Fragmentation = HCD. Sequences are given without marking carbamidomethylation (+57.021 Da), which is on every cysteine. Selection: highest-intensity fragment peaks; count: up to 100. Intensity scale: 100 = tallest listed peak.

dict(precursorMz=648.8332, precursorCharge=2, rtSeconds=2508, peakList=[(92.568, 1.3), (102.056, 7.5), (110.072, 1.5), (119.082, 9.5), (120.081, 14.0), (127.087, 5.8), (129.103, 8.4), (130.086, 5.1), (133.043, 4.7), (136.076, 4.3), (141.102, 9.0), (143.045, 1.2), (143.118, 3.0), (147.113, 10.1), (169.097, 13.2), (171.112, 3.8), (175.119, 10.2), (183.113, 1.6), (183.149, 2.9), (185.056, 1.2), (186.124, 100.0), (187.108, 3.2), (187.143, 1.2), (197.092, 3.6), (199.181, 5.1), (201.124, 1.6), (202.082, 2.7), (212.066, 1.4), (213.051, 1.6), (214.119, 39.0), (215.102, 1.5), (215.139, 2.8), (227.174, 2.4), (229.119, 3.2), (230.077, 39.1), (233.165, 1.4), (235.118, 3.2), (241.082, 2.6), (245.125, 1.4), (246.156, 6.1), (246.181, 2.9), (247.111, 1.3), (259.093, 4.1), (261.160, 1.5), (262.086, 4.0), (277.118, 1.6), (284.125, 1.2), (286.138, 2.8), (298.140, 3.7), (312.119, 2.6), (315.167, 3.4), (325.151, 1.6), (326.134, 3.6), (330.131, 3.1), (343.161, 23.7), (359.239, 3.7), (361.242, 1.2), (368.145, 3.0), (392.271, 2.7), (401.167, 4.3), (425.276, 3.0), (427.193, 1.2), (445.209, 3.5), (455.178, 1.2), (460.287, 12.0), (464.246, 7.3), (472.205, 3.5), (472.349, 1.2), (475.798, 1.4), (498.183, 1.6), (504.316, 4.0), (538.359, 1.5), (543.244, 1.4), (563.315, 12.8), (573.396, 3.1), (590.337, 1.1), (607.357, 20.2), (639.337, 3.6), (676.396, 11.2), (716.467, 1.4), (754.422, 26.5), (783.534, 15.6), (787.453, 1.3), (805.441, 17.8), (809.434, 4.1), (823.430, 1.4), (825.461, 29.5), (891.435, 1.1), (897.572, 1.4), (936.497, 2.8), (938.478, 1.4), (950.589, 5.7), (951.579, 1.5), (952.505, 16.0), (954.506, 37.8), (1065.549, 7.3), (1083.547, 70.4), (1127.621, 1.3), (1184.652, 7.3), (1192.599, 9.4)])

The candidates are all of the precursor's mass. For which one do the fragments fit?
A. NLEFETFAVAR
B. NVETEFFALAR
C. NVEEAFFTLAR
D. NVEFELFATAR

C, NVEEAFFTLAR. Totals of matched b and y ions: 2 for A, 7 for B, 13 for C and 6 for D.

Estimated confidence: 99%
Annotation:
102.06 → immonium E
120.08 → immonium F
175.12 → y1
186.12 → a2
187.14 → internal-TL-28
197.09 → b2-17
201.12 → internal-VE-28
214.12 → b2
215.14 → internal-TL
229.12 → internal-VE
241.08 → internal-EE-18
246.16 → y2
259.09 → internal-EE
312.12 → internal-EEA-18
315.17 → a3
325.15 → b3-18
326.13 → b3-17
330.13 → internal-EEA
343.16 → b3
359.24 → y3
455.18 → b4-17
460.29 → y4
472.21 → b4
543.24 → b5
607.36 → y5
754.42 → y6
825.46 → y7
936.50 → y8-18
954.51 → y8
1083.55 → y9
Likely interfering peptide: IGDDNPLTLIVK, 2+, precursor 649.37. Ions: y1 147.11, b2 171.11, y2 246.18, b3 286.14, b4 401.17, y4 472.35, y5 573.40, y7 783.53, y8 897.57, y11 1184.65